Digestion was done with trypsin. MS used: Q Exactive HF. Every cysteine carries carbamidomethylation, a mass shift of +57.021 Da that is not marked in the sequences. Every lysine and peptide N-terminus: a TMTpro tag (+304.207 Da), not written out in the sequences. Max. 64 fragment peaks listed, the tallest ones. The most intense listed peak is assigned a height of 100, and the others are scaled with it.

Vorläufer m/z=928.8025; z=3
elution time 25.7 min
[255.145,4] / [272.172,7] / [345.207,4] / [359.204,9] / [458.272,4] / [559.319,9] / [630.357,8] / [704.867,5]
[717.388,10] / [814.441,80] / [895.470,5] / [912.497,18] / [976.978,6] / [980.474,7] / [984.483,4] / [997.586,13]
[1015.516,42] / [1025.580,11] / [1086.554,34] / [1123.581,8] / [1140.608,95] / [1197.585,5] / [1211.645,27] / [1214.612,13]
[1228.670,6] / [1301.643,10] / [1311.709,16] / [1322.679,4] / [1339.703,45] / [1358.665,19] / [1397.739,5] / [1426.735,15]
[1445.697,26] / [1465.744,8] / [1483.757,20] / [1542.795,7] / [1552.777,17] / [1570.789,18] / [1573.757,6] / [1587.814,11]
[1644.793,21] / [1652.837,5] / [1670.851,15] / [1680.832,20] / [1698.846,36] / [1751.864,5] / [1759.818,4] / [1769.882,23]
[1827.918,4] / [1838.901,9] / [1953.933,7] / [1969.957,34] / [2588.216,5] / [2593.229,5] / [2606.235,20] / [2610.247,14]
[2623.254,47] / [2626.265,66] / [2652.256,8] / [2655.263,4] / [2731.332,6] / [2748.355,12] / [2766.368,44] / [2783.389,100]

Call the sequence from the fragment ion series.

Precursor m/z 928.8025, charge 3+, neutral mass 2783.386 Da.

y ions, from the C-terminus, starting at water plus a proton (19.018):
y2 272.172: +253.154 = tentatively P + R, order unknown
y3 359.204: +87.032 = S
y4 458.272: +99.068 = V
y5 559.319: +101.047 = T
y6 630.357: +71.038 = A
y7 717.388: +87.031 = S
y8 814.441: +97.053 = P
y10 1015.516: +201.075 = tentatively N + S, order unknown
y11 1086.554: +71.038 = A
y12 1214.612: +128.058 = Q
y13 1301.643: +87.031 = S
y14 1358.665: +57.022 = G
y15 1445.697: +87.032 = S
y16 1573.757: +128.060 = Q
y17 1644.793: +71.036 = A
y18 1759.818: +115.025 = D
From the end of the y ladder to the whole peptide (MH+): 1024.57 = a gap of unknown composition

The b ions, taken from the N-terminus, build up from a proton (1.007):
b ion 912.497: +911.490 = a gap of unknown composition
b ion 1025.580: +113.083 = L/I
b ion 1140.608: +115.028 = D
b ion 1211.645: +71.037 = A
b ion 1339.703: +128.058 = Q
b ion 1426.735: +87.032 = S
b ion 1483.757: +57.022 = G
b ion 1570.789: +87.032 = S
b ion 1698.846: +128.057 = Q
b ion 1769.882: +71.036 = A

Result: <911.490>LDAQSGSQA<201.075>PSATVS<253.154>, incomplete where a mass is shown. Any L could be I.

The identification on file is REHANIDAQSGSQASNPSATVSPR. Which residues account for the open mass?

911.490 Da is (+304.21)-REHAN, whose residues add up to 911.490.
201.075 Da is SN, whose residues add up to 201.075.
253.154 Da is PR, whose residues add up to 253.154.
The whole peptide comes to 2783.387 Da, against 2783.386 measured.

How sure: secure, 99%
Labelled peaks: 272.172: y2 | 359.204: y3 | 458.272: y4 | 559.319: y5 | 630.357: y6 | 717.388: y7 | 814.441: y8 | 1015.516: y10 | 1086.554: y11 | 1214.612: y12 | 1301.643: y13 | 1358.665: y14 | 1445.697: y15 | 1573.757: y16 | 1644.793: y17 | 1759.818: y18 | 912.497: b5 | 1025.580: b6 | 1140.608: b7 | 1211.645: b8 | 1339.703: b9 | 1426.735: b10 | 1483.757: b11 | 1570.789: b12 | 1698.846: b13 | 1769.882: b14 | 255.145: y2-NH3 | 1197.585: y12-NH3 | 895.470: b5-NH3 | 1123.581: b7-NH3 | 1322.679: b9-NH3 | 704.867: b10-H2O++ | 1465.744: b11-H2O | 1552.777: b12-H2O | 1680.832: b13-H2O | 1751.864: b14-H2O | 1838.901: b15-H2O | 1953.933: b16-NH3 | 976.978: b16-H2O++ | 997.586: a6 | 1311.709: a9 | 1542.795: a12 | 1670.851: a13